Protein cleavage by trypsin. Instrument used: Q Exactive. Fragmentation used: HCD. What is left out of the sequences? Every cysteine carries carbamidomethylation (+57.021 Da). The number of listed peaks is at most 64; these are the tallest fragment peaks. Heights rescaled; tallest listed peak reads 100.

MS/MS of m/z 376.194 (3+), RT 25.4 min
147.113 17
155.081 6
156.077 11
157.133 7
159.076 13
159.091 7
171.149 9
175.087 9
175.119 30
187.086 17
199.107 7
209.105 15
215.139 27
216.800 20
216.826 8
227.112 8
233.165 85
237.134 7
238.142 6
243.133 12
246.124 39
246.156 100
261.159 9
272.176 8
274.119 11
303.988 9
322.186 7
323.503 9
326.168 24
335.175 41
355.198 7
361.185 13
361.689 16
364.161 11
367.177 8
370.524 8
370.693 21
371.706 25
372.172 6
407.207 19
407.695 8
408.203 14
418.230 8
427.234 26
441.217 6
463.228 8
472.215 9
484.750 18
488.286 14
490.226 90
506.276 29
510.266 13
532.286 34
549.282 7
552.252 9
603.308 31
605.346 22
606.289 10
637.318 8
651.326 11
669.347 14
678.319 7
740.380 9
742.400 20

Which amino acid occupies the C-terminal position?
Arginine (R)

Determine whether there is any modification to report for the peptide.
No, there is none to report.

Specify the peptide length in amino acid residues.
Peptide length = 9 residues.

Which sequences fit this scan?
{"SWIAHTQQR": "high"}

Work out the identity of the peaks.
335.175 y5 2+, 246.124 a2, 532.286 y4, 175.119 y1, 427.234 y7 2+, 326.168 y5-H2O 2+, 370.693 y6 2+, 361.689 y6-H2O 2+, 669.347 y5, 274.119 b2, 651.326 y5-H2O, 740.380 y6, 418.230 y7-H2O 2+, 370.524 precursor-NH3 3+, 322.186 internal-IAH, 159.091 imm W